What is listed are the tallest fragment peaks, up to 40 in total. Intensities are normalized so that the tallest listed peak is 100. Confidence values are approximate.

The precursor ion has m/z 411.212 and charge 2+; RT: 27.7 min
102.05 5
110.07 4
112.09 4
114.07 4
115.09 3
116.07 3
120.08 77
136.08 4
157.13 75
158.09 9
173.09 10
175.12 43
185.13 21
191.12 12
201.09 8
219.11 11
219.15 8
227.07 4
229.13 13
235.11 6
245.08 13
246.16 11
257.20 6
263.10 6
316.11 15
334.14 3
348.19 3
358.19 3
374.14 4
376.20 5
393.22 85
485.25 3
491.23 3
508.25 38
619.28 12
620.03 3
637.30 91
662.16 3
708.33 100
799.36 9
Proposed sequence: LAEDFAR
Conf.: very strong, 99%
Matched intensity: 92% | Protein: Treponemal membrane protein (TPE_0312, S5ZXV9) | Residues: 56-62 | Residues whose order the peaks leave open: none
Fragment assignments: 102.05 immonium E; 112.09 immonium R-NH3; 120.08 immonium F; 157.13 a2; 158.09 y1-NH3; 173.09 internal AE-CO; 175.12 y1; 185.13 b2; 191.12 internal FA-CO; 201.09 internal AE; 219.11 internal FA; 227.07 internal ED-H2O; 229.13 y2-NH3; 235.11 internal DF-CO; 245.08 internal ED; 246.16 y2; 263.10 internal DF; 316.11 internal AED; 334.14 internal DFA; 376.20 y3-NH3; 393.22 y3; 491.23 y4-NH3; 508.25 y4; 619.28 y5-H2O; 637.30 y5; 708.33 y6

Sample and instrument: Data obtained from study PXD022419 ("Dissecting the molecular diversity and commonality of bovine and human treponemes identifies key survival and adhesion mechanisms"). Sample details: organism: Treponema pedis; material: cell pellet. The enzyme used for digestion was trypsin. Source instrument: Q Exactive.